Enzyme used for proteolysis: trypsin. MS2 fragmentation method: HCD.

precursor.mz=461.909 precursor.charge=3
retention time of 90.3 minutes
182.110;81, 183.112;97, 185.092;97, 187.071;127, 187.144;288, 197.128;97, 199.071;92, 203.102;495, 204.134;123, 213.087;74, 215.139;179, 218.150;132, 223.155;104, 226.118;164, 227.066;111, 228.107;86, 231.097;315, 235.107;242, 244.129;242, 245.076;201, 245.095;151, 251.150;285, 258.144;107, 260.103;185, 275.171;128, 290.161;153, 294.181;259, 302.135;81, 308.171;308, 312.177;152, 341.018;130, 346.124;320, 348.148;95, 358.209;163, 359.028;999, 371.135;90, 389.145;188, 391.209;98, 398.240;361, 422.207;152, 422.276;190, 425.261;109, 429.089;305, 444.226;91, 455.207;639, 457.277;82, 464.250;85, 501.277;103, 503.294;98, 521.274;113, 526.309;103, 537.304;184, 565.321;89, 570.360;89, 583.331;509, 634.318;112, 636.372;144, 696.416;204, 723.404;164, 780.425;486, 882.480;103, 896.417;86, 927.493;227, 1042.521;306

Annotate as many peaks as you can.
y2 (204.134), a2 (223.155), b4 2+ (228.107), b2 (251.150), y3-NH3 (258.144), y3 (275.171), b3-H2O (290.161), b3 (308.171), y4-CH4SO (358.209), b4-CH4SO (391.209), y4 (422.207), b4 (455.207), y5-CH4SO (457.277), y5 (521.274), y6-CH4SO (570.360)

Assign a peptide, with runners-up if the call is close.
HLGM(+15.99)PPTLVM(+15.99)AGK
Match confidence: high
Could also be: none close
Likely co-fragmented peptide: ITEDFGSVDKFK (3+), giving b2 (215.139), y2 (294.181), y3 (422.276), y4 (537.304), y5 (636.372), y6 (723.404), y7 (780.425), y8 (927.493), y9 (1042.521)